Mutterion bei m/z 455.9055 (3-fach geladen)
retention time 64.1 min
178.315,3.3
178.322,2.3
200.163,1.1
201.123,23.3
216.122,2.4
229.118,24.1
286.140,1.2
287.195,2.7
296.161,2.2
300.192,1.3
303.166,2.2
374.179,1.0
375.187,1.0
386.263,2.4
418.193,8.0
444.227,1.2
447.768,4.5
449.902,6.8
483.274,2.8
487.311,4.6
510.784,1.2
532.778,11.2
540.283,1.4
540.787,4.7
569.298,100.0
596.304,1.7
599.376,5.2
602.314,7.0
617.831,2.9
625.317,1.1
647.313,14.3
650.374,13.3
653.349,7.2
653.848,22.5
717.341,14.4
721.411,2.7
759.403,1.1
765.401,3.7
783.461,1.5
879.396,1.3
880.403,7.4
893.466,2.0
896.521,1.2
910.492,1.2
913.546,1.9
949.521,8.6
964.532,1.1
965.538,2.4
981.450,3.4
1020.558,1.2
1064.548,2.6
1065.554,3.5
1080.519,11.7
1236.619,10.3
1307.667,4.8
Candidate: DLGDAIDYTVRK (99%)
Modified residues: none; Elemental formula: C59H96N16O21; Calculated monoisotopic mass: 1364.6936 Da; Precursor mass error: +0.8 ppm; Explained intensity: 75%; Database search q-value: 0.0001; Measured neutral mass: 1364.695 Da; Order not fixed by the main ion series: A5-I6
Assignments:
178.315,3.3 ?
178.322,2.3 ?
200.163,1.1 ?
201.123,23.3 a2
216.122,2.4 ?
229.118,24.1 b2
286.140,1.2 b3
287.195,2.7 z2
296.161,2.2 ?
300.192,1.3 ?
303.166,2.2 c3
374.179,1.0 ?
375.187,1.0 ?
386.263,2.4 z3
418.193,8.0 c4
444.227,1.2 ?
447.768,4.5 ?
449.902,6.8 precursor-H2O+++
483.274,2.8 y8++
487.311,4.6 z4
510.784,1.2 ?
532.778,11.2 z9++
540.283,1.4 ?
540.787,4.7 y9++
569.298,100.0 y10++
596.304,1.7 ?
599.376,5.2 ?
602.314,7.0 c6
617.831,2.9 z11++
625.317,1.1 ?
647.313,14.3 ?
650.374,13.3 z5
653.349,7.2 ?
653.848,22.5 ?
717.341,14.4 c7
721.411,2.7 ?
759.403,1.1 ?
765.401,3.7 z6
783.461,1.5 ?
879.396,1.3 c8-H
880.403,7.4 c8
893.466,2.0 ?
896.521,1.2 ?
910.492,1.2 ?
913.546,1.9 ?
949.521,8.6 z8
964.532,1.1 ?
965.538,2.4 y8
981.450,3.4 c9
1020.558,1.2 ?
1064.548,2.6 z9
1065.554,3.5 z9+H
1080.519,11.7 c10
1236.619,10.3 c11
1307.667,4.8 ?

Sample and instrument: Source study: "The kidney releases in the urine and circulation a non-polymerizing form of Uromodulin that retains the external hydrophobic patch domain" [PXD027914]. The sample: organism: Homo sapiens; method: Orbitrap Fusion Lumos, trypsin digest, EThcD. Protein digestion was performed with trypsin. Fragmentation technique: EThcD.